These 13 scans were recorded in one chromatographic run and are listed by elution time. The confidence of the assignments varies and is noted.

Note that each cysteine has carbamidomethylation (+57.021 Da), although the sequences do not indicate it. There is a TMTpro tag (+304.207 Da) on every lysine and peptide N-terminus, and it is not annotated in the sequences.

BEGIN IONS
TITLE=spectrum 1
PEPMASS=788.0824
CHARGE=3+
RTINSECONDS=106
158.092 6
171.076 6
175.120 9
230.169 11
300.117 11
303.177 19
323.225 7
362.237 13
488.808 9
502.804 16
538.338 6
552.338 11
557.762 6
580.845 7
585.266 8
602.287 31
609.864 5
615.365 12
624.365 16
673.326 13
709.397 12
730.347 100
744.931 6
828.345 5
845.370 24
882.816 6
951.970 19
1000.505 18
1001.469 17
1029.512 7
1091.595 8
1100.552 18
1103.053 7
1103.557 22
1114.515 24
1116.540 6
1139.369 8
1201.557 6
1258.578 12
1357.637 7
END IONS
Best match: GPAGERGAPGPAGPRGAAGEP[Oxidation]GR, probability 0.35
Annotated peaks: y8 (730.347) | y6 (602.287) | b1 (362.237) | y7 (673.326) | internal-GEP[Oxidation] (300.117) | y1 (175.120) | y6-17 (585.266) | y1-17 (158.092)

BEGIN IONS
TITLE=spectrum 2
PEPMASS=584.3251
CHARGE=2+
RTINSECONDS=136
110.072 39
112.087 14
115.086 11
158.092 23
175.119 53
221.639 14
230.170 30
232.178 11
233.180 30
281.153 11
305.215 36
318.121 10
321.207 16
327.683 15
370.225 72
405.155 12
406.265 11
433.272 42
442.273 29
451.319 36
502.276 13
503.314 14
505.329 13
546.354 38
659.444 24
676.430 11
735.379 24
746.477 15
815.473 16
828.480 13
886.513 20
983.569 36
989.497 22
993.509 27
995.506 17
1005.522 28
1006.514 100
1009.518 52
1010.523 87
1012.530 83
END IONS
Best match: QILSSCR, probability 0.99
Molecular formula: C42[13C]7H87N13[15N]2O15S; Stretches of unproven order: S5-C6
Annotated peaks: y1 (175.119) | b1 (433.272) | b2 (546.354) | tag ion (305.215) | b3 (659.444) | y6 (735.379) | y1-17 (158.092) | b4 (746.477) | immonium R-17 (112.087) | y3-17 (405.155) | y2-17 (318.121)

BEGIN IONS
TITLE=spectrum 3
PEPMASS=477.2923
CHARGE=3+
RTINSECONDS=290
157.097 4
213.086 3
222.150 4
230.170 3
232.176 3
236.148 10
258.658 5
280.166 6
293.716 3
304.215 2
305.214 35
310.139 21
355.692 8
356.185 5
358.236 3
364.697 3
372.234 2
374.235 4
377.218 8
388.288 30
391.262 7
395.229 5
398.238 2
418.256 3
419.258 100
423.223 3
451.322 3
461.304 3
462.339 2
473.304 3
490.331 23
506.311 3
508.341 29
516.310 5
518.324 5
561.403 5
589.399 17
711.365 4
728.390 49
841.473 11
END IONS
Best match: no confident match

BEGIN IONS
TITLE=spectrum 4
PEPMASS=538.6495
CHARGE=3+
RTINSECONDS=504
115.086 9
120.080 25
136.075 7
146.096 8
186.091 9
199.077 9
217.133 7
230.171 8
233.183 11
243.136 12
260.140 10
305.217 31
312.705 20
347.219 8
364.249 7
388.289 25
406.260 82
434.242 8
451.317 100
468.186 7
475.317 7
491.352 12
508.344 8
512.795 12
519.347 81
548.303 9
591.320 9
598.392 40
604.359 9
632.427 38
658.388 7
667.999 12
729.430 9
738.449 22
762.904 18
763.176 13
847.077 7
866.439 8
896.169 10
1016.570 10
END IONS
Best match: TLLEDGT[Dehydrated]FK, probability 0.75 / TLLED[Dehydrated]GTFK, probability 0.05 / TLLE[Dehydrated]DGTFK, probability 0.05
Annotated peaks under the best match: y1 (451.317) | b1 (406.260) | b2 (519.347) | y2 (598.392) | b3 (632.427) | tag ion (305.217) | immonium F (120.080) | y4 (738.449) | internal-LE (243.136) | a2 (491.352) | b7 (1016.570) | y7(2+) (548.303)

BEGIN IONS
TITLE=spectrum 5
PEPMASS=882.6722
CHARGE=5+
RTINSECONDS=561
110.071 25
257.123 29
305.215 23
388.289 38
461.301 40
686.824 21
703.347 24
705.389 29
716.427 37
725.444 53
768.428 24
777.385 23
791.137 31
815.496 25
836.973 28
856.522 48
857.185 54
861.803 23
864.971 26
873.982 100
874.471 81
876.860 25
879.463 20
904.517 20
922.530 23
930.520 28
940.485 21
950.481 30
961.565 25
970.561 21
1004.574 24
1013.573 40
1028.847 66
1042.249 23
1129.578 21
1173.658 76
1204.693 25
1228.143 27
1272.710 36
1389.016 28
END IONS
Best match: unassigned

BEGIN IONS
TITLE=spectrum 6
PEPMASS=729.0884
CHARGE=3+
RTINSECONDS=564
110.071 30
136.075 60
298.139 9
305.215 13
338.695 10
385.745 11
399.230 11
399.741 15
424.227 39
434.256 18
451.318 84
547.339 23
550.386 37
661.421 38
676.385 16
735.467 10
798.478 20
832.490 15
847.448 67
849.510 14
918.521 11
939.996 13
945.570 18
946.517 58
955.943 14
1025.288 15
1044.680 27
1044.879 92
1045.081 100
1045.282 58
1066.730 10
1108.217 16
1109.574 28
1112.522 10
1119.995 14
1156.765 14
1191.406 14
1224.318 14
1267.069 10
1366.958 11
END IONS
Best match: EIENGVYLINGQVK selected as M+1, probability 0.99
Molecular formula: C86[13C]14H164N20[15N]4O29; Stretches of unproven order: N4-G5, G11-Q12
Annotated peaks: y1 (451.318) | b5 (847.448) | immonium Y (136.075) | b6 (946.517) | y3-17 (661.421) | y2 (550.386) | b7 (1109.574) | b2 (547.339) | b1 (434.256) | y6-17 (945.570) | b3 (676.385) | y5-17 (832.490) | y5 (849.510) | tag ion (305.215) | a6 (918.521) | y4 (735.467)

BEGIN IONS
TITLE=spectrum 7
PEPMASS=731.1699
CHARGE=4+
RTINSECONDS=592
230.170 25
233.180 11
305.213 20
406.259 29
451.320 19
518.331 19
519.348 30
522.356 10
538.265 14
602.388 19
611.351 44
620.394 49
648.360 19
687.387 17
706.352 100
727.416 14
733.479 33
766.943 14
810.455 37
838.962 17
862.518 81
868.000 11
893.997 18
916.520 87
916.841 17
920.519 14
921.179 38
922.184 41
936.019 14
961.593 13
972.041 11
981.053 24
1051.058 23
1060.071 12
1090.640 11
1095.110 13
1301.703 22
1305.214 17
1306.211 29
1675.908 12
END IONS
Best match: TITLEVEPSDTIENVKAK with a sodium ion in place of a proton (+21.982 Da); the site is not settled, probability 0.90
Annotated peaks: y11(2+) (916.520) | b5 (862.518) | b3 (620.394) | y11(3+) (611.351) | b4 (733.479) | b2 (519.348) | b1 (406.259) | y12(2+) (981.053) | tag ion (305.213) | b3-18 (602.388) | y1 (451.320) | y13(3+) (687.387) | b6 (961.593) | y14(2+) (1095.110) | b7 (1090.640) | y12-18(2+) (972.041) | y10(2+) (868.000) | y2 (522.356)

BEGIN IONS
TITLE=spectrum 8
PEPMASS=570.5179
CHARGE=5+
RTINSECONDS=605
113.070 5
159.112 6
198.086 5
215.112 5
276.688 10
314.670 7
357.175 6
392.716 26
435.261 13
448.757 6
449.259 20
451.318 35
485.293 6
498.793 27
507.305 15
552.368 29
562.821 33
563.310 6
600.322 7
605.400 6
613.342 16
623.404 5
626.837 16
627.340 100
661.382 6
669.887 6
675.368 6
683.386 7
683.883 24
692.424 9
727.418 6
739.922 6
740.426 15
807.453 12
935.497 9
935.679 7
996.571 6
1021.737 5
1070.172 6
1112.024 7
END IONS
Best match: EGHVGLVQELLGR[Deamidated]GSSVDSATK, probability 0.90
Molecular formula: C110[13C]14H208N30[15N]4O41; Stretches of unproven order: E1-H3, V4-G5, G12-S15, S16-V17, D18-S19
Annotated peaks: b9(2+) (627.340) | y1 (451.318) | b8(2+) (562.821) | y2 (552.368) | b7(2+) (498.793) | b5(2+) (392.716) | b10(2+) (683.883) | b6(2+) (449.259) | b15(3+) (613.342) | b11(2+) (740.426) | y5-18 (807.453) | y2(2+) (276.688) | y4-18 (692.424) | b3(2+) (314.670) | b17(3+) (675.368) | b7 (996.571) | internal-VQE (357.175) | y3-18 (605.400) | y3 (623.404) | internal-GR[Deamidated] (215.112)

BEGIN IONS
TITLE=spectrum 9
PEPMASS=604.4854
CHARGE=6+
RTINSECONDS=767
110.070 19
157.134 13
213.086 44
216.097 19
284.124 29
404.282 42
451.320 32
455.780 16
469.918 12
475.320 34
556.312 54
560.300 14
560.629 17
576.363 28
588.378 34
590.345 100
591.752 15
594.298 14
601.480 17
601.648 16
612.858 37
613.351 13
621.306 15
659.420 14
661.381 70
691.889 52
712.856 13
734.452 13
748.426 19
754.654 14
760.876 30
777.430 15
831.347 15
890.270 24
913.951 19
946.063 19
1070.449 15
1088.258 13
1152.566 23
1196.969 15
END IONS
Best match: VADALTN[Deamidated]AVAHVDDM[Oxidation]PNALSALSDLHAHK, probability 0.50 / VADALTNAVAHVDDM[Oxidation]PN[Deamidated]ALSALSDLHAHK, probability 0.25 / VADALTNAVAHVDDMP[Oxidation]N[Deamidated]ALSALSDLHAHK, probability 0.05
Annotated peaks under the best match: b3 (590.345) | b4 (661.381) | y7(2+) (556.312) | y10(2+) (691.889) | b1 (404.282) | y8(2+) (612.858) | y2 (588.378) | b2 (475.320) | y1 (451.320) | y11(2+) (748.426) | b15-18(2+) (913.951) | immonium H (110.070) | precursor-18(6+) (601.480) | precursor-17(6+) (601.648) | y3 (659.420)

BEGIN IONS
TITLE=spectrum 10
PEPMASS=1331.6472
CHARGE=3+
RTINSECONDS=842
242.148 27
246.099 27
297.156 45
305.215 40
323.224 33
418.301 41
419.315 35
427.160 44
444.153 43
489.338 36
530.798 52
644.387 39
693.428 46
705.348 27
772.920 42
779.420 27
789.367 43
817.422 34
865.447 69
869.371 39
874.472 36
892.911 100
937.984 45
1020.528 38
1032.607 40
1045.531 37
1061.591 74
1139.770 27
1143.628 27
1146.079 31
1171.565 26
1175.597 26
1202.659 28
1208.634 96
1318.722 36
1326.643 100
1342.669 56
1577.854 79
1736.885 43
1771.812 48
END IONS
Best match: IAGTNAEVM[Oxidation]PAQWEFQIGPCEGISMGDHLWVAR selected as M+2, probability 0.40 / IAGTNAEVMP[Oxidation]AQWEFQIGPCEGISMGDHLWVAR selected as M+2, probability 0.05 / IAGTN[Deamidated]AEVM[Oxidation]PAQWEFQIGPCEGISMGDHLWVAR selected as M+1, probability 0.05
Annotated peaks under the best match: y16(2+) (892.911) | b1 (418.301) | tag ion (305.215) | y5 (644.387) | b2 (489.338) | b9-64 (1143.628) | y10 (1171.565)

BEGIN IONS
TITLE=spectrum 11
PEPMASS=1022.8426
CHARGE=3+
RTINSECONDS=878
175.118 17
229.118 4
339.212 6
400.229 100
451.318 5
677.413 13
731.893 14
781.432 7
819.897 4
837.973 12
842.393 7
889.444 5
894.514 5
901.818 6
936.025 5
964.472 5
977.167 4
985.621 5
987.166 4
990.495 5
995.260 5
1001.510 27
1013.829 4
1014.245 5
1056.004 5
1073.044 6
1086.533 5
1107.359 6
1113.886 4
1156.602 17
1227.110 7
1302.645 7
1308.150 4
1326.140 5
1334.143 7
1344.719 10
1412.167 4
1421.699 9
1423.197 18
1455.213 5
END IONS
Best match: M[Oxidation]YSYVTEELPQLINANFPVDPQR with a sodium ion in place of a proton (+21.982 Da) (unlocalised), probability 0.40
Annotated peaks: y3 (400.229) | y17(2+) (1001.510) | y1 (175.118) | b5 (964.472) | y22(2+) (1308.150)

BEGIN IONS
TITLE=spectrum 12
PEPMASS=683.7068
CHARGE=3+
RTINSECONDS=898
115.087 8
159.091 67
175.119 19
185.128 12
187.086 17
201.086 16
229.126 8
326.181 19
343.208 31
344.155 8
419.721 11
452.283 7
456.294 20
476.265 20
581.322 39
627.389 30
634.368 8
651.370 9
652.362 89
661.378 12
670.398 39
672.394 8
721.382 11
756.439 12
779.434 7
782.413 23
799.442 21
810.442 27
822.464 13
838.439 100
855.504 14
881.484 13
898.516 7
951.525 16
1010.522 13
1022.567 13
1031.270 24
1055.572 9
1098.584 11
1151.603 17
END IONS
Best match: FEAWLAEVEGR[Deamidated]LPAR, probability 0.90
Molecular formula: C88[13C]7H146N22[15N]2O26; Stretches of unproven order: G10-R11, P13-A14
Annotated peaks: b4 (838.439) | b3 (652.362) | immonium W (159.091) | b2 (581.322) | y6 (670.398) | y3 (343.208) | a4 (810.442) | y7-17 (782.413) | y7 (799.442) | y4 (456.294) | y3-17 (326.181) | y1 (175.119) | b7 (1151.603) | internal-EA (201.086) | b5 (951.525) | y8-17 (881.484) | b6 (1022.567) | y9-17 (1010.522) | internal-LA (185.128) | y10 (1098.584) | internal-EGR[Deamidated] (344.155) | y2-17 (229.126) | b1 (452.283) | y8 (898.516)

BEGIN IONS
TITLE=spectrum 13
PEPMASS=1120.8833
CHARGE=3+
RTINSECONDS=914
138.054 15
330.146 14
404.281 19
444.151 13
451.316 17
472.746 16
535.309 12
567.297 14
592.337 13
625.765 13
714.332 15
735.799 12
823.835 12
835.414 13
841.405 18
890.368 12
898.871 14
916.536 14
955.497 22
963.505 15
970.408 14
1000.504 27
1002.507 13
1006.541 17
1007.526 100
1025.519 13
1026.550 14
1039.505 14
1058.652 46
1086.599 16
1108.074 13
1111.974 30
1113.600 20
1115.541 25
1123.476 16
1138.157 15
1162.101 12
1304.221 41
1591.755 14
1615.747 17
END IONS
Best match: ATDFFGGILMNNTTDVEMAAIDCDK selected as M+3, probability 0.75
Annotated peaks: y6-18 (1007.526) | b7 (1000.504) | b8 (1113.600) | y4 (841.405) | y1 (451.316) | b3 (592.337) | y6 (1025.519)

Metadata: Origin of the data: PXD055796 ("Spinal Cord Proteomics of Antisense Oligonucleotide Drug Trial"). The biological source of the sample is Homo sapiens. The digestion used trypsin. Fragmentation was carried out by HCD, with Orbitrap Astral as the instrument.